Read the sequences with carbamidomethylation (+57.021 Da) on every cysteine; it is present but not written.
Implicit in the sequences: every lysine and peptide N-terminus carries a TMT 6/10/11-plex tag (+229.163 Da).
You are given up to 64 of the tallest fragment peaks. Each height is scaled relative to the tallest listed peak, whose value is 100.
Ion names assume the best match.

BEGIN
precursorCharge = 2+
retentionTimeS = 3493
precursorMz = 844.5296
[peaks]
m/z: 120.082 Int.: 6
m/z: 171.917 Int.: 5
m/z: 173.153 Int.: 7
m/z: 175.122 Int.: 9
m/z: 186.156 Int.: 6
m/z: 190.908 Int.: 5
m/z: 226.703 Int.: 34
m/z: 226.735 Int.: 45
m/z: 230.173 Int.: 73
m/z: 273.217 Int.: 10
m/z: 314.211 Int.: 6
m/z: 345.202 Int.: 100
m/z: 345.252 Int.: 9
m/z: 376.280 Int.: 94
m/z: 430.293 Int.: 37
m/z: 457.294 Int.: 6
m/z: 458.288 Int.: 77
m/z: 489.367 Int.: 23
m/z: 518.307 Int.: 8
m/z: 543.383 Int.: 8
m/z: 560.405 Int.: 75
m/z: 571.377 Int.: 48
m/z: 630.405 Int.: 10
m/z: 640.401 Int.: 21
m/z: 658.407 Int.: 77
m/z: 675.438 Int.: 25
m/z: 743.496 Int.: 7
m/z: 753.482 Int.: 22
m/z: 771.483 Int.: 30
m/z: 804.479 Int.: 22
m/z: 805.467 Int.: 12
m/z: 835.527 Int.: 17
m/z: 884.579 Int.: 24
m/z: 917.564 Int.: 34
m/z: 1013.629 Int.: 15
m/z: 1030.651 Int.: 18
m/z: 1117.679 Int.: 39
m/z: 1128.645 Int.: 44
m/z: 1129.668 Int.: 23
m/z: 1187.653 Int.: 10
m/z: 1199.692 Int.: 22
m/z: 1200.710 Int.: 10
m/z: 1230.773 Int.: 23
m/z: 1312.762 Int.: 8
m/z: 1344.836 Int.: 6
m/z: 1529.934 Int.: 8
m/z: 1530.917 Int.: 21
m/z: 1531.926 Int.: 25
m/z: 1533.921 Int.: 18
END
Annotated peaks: 376.280 y1, 489.367 y2, 560.405 y3, 675.438 y4, 804.479 y5, 917.564 y6, 1030.651 y7, 1117.679 y8, 1230.773 y9, 345.202 b1, 458.288 b2, 571.377 b3, 658.407 b4, 771.483 b5, 884.579 b6, 1013.629 b7, 1128.645 b8, 1199.692 b9, 1312.762 b10, 640.401 b4-H2O, 753.482 b5-H2O, 430.293 a2, 543.383 a3, 630.405 a4, 743.496 a5, 835.527 prec-H2O^2, 314.211 int(IIS), 230.173 tag ion, 1200.710 b9 M+1
Peptide: DIISILEDAIK
Match confidence: 99%
Monoisotopic mass: 1687.0173 Da

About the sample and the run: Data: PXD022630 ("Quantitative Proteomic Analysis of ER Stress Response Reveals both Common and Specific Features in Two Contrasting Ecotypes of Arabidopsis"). Taxonomy: Arabidopsis thaliana. The sample: material: whole seedlings. The protease used was trypsin. Acquisition: HCD on Q Exactive.